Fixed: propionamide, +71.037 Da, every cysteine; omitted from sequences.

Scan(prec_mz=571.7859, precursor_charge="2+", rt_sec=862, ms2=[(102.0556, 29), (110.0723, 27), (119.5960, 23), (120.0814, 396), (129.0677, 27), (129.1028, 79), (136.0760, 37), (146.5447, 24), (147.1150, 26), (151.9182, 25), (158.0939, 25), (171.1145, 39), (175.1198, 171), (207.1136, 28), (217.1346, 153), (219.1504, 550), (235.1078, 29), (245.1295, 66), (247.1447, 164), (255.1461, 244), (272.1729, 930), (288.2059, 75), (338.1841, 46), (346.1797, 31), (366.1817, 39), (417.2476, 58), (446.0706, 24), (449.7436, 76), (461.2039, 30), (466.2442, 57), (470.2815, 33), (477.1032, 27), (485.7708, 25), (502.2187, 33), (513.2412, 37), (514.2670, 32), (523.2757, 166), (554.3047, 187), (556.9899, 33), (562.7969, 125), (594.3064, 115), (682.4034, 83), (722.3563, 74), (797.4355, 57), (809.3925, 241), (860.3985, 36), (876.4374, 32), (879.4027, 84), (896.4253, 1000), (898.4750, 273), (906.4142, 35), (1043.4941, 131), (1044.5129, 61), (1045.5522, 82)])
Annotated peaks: imm. F at 120.0814, imm. Y at 136.0760, y1-NH3 at 158.0939, y1 at 175.1198, internal FS-CO at 207.1136, a2 at 219.1504, internal FS at 235.1078, b2 at 247.1447, y2 at 338.1841, y3 at 466.2442, y8-H2O^2+ at 513.2412, y4 at 594.3064, y5 at 722.3563, y6 at 809.3925, y7-NH3 at 879.4027, y7 at 896.4253, y8 at 1043.4941
Likeliest peptide: VFSSQQQYR
Match confidence: very strong, 99%
Alternative assignments: none close
Bond coverage: 8 of 8
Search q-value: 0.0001
Precursor neutral mass: 1141.557 Da
Residues whose order the peaks leave open: none

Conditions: The sample originates from Desulfofundulus sp. TPOSR. The sample: strain: TPOSR (DSM 110707); genome: GCF_011393055.1; material: cells; treatment: lactate (20 mM) as electron donor; time: mid-exponential phase. Enzymatic digestion was performed using trypsin. Mass spectrometer Orbitrap Exploris 480, fragmentation HCD.